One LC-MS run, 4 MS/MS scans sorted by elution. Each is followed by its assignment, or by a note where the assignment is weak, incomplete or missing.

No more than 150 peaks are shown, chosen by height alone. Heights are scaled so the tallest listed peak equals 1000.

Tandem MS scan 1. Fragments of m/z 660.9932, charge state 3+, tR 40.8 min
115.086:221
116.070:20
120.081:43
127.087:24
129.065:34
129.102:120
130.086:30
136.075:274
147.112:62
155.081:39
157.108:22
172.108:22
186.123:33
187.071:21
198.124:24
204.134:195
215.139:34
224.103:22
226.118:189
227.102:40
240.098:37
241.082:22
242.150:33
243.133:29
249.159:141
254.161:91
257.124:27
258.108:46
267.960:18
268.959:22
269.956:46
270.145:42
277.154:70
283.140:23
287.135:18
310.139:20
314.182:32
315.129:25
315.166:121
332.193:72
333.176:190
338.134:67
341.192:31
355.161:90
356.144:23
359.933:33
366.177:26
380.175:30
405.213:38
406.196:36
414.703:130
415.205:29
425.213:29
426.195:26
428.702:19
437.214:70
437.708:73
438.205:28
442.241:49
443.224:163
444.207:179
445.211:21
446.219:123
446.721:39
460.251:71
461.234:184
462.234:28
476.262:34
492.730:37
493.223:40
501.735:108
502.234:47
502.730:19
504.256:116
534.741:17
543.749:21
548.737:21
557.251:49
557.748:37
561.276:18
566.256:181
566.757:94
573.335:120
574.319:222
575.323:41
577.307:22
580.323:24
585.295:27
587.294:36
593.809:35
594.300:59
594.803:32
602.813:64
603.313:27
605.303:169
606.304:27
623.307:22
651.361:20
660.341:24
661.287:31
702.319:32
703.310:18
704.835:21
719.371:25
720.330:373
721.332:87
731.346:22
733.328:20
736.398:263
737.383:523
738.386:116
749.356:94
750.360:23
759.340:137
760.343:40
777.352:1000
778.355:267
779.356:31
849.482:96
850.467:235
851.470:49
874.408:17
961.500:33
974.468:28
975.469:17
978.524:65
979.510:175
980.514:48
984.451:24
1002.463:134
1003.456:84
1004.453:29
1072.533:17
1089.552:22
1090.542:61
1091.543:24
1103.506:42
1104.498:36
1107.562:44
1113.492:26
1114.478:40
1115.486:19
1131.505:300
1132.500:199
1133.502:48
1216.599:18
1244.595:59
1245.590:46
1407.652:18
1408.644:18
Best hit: RPSYTN(deam)GPQEIYIQ(deam)QGK
Estimated probability: 0.75
Lower-ranked matches: RPSYTN(deam)GPQEIYIQQ(deam)GK (0.25)
Interpreted peaks (first sequence):
127.087 → internal GP-CO
129.102 → y1-H2O
130.086 → y1-NH3
136.075 → imm(Y)
147.112 → y1
155.081 → internal GP
186.123 → y2-H2O
198.124 → internal PQ-CO
204.134 → y2
215.139 → internal EI-CO
226.118 → internal PQ
240.098 → internal QE-H2O
243.133 → internal EI
249.159 → internal IY-CO
254.161 → b2
258.108 → internal QE
277.154 → internal IY
283.140 → internal GPQ
314.182 → y3-H2O
315.129 → internal Q(deam)QG
315.166 → y3-NH3
332.193 → y3
341.192 → b3
355.161 → internal PQE
380.175 → b7-H2O^2
406.196 → internal EIY
428.702 → b8-H2O^2
437.708 → b8^2
438.205 → b8^2+i
443.224 → y4-H2O
444.207 → y4-NH3
445.211 → y4-NH3+i
461.234 → y4
462.234 → y4+i
476.262 → a4
492.730 → b9-H2O^2
493.223 → b9-NH3^2
501.735 → b9^2
502.234 → b9^2+i
504.256 → b4
557.251 → b10-H2O^2
557.748 → b10-H2O^2+i
566.256 → b10^2
566.757 → b10^2+i
574.319 → y5
575.323 → y5+i
577.307 → a5
587.294 → b5-H2O
593.809 → y10-H2O^2
594.300 → y10-NH3^2
594.803 → y10-NH3^2+i
602.813 → y10^2
603.313 → y10^2+i
605.303 → b5
606.304 → b5+i
702.319 → b6-H2O
703.310 → b6-NH3
720.330 → b6
721.332 → b6+i
737.383 → y6
738.386 → y6+i
749.356 → a7
750.360 → a7+i
759.340 → b7-H2O
760.343 → b7-H2O+i
777.352 → b7
778.355 → b7+i
779.356 → b7+2i
850.467 → y7
851.470 → y7+i
874.408 → b8
961.500 → y8-H2O
974.468 → a9
975.469 → a9+i
979.510 → y8
980.514 → y8+i
984.451 → b9-H2O
1002.463 → b9
1089.552 → y9-H2O
1090.542 → y9-NH3
1091.543 → y9-NH3+i
1103.506 → a10
1107.562 → y9
1113.492 → b10-H2O
1114.478 → b10-NH3
1115.486 → b10-NH3+i
1131.505 → b10
1132.500 → b10+i
1133.502 → b10+2i
1216.599 → a11
1244.595 → b11
1245.590 → b11+i
1407.652 → b12
1408.644 → b12+i

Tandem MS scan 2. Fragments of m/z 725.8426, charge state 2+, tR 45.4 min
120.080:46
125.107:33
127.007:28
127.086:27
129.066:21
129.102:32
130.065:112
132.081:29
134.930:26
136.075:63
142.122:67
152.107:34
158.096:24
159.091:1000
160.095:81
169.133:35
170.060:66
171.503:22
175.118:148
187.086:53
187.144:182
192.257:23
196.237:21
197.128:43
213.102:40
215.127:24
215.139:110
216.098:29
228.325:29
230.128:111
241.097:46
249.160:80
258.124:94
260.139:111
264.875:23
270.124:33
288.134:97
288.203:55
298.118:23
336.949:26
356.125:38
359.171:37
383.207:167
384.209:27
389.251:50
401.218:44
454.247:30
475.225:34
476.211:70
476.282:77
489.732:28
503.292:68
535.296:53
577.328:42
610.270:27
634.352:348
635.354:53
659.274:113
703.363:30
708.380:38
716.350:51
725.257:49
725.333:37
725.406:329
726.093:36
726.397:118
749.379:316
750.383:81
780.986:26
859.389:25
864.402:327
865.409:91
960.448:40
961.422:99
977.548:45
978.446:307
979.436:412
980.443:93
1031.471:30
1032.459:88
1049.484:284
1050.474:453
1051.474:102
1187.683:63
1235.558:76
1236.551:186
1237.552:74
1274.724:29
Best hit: LTWAN(deam)DDGTSTIR
Estimated probability: 0.95
Mods: deamidation on N5
Interpreted peaks:
159.091 → imm(W)
160.095 → imm(W)+i
175.118 → y1
187.144 → a2
197.128 → b2-H2O
215.139 → b2
230.128 → internal WA-CO
258.124 → internal WA
260.139 → internal TW-CO
270.124 → internal TW-H2O
288.134 → internal TW
288.203 → y2
359.171 → internal TWA
383.207 → b3-H2O
384.209 → b3-H2O+i
389.251 → y3
401.218 → b3
454.247 → b4-H2O
476.282 → y4
577.328 → y5
610.270 → y11-NH3^2
634.352 → y6
635.354 → y6+i
749.379 → y7
750.383 → y7+i
864.402 → y8
865.409 → y8+i
961.422 → y9-H2O
979.436 → y9
980.443 → y9+i
1032.459 → y10-H2O
1050.474 → y10
1051.474 → y10+i
1236.551 → y11
1237.552 → y11+i

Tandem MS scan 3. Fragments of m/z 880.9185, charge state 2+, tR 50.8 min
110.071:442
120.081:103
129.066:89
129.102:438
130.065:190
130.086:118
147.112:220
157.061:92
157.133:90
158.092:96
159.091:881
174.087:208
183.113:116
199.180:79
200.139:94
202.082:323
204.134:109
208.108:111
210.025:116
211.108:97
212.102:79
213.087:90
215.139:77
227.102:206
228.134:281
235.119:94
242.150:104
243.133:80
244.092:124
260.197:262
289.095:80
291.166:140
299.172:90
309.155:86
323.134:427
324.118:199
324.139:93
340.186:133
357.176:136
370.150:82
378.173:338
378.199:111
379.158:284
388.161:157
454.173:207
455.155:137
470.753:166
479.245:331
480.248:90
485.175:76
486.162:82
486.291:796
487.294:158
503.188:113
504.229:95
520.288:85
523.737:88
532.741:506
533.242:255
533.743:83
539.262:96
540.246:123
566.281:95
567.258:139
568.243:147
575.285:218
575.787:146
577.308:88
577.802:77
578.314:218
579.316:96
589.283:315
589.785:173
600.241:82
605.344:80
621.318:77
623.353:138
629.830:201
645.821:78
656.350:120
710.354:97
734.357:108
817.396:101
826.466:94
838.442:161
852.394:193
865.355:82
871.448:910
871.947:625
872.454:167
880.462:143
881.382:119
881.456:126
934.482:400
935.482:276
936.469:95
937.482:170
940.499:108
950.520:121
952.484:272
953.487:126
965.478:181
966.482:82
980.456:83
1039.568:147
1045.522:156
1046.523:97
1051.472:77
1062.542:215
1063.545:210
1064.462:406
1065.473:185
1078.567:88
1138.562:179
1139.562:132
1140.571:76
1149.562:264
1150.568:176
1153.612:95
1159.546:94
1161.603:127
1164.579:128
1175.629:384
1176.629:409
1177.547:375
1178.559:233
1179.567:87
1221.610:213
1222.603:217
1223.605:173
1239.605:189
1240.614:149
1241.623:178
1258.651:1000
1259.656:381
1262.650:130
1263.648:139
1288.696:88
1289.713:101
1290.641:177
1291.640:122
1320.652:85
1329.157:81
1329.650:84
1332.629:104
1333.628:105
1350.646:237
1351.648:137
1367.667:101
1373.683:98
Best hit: NSWDPPNPHIGINVNS
Estimated probability: 0.50
Interpreted peaks:
110.071 → imm(H)
159.091 → imm(W)
174.087 → a2
202.082 → b2
370.150 → b3-H2O
388.161 → b3
485.175 → b4-H2O
486.162 → b4-NH3
503.188 → b4
600.241 → b5
621.318 → y12-NH3^2
629.830 → y12^2
1161.603 → y11
1241.623 → y12-NH3
1258.651 → y12
1259.656 → y12+i
1373.683 → y13

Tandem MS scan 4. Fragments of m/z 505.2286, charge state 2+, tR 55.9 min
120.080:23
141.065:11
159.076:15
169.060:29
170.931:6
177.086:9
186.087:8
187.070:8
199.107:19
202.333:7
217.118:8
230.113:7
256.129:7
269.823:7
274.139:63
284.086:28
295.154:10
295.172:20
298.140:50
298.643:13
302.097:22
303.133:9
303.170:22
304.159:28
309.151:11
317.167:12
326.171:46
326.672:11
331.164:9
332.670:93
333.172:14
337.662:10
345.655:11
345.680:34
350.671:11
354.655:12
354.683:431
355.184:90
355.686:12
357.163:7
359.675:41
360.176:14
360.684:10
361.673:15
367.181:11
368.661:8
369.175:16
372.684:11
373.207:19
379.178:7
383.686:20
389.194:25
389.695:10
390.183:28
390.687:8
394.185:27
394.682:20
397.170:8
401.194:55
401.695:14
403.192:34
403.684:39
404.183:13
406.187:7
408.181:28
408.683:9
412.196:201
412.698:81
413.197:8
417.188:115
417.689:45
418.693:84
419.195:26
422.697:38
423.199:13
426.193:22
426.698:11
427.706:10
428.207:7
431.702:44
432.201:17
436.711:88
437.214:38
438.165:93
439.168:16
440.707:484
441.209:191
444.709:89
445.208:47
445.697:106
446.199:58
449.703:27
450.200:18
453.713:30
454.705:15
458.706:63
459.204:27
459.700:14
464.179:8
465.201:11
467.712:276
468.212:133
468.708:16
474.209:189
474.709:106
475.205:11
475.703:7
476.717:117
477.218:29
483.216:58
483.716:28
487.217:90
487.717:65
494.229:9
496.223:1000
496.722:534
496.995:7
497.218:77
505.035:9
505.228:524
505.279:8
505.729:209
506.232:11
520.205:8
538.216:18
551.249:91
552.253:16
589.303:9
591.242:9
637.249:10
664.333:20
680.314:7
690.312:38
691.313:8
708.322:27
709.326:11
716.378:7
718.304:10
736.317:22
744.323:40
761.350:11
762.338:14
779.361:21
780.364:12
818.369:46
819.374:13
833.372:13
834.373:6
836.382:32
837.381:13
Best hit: unidentified

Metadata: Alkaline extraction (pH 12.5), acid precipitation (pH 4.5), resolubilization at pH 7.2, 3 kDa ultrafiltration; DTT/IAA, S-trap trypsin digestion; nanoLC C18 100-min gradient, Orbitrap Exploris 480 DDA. Experimental condition: organism: Glycine max; material: soybean protein isolate; extract: alkaline extraction, acid precipitation, soluble at pH 7.2, ultrafiltration 3 kDa. The protease used was trypsin. Spectra were acquired by HCD fragmentation; the instrument was Orbitrap Exploris 480.